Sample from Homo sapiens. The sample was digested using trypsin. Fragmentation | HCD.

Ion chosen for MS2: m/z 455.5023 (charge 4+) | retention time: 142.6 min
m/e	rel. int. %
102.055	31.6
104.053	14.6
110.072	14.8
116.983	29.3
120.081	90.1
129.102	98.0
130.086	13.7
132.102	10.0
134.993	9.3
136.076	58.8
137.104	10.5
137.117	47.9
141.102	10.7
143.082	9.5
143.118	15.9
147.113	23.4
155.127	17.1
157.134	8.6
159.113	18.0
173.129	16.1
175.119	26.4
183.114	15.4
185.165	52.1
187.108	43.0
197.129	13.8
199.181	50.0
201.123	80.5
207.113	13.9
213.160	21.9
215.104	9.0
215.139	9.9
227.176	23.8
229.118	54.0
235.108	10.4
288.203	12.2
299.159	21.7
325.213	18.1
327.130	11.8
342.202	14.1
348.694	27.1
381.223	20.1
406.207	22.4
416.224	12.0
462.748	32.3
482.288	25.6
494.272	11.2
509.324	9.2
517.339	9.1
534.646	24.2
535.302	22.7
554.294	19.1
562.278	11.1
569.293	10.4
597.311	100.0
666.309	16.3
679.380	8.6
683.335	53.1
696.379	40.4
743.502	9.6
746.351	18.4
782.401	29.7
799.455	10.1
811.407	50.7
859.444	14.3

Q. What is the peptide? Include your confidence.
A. DIKPDNVLLDVN[Deamidated]GHIR
Conf.: almost certain
Alternative assignments: none

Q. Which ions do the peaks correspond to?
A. imm(H) (110.072), y1 (175.119), a2 (201.123), b2 (229.118), y2 (288.203), y5²⁺ (299.159), internal PDN (327.130), internal LLD (342.202), y6²⁺ (348.694), y7²⁺ (406.207), y8²⁺ (462.748), y4 (482.288), b5 (569.293), y5 (597.311), b6-NH3 (666.309), b6 (683.335), y6 (696.379), b7 (782.401), y7 (811.407)

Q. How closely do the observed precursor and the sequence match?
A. Calculated m/z 455.4982 implies an error of +9.1 ppm.

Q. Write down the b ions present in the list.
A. b2, b5, b6 and b7.

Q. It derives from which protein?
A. Serine/threonine-protein kinase MRCK beta (CDC42BPB, Q9Y5S2), residues 200 to 215.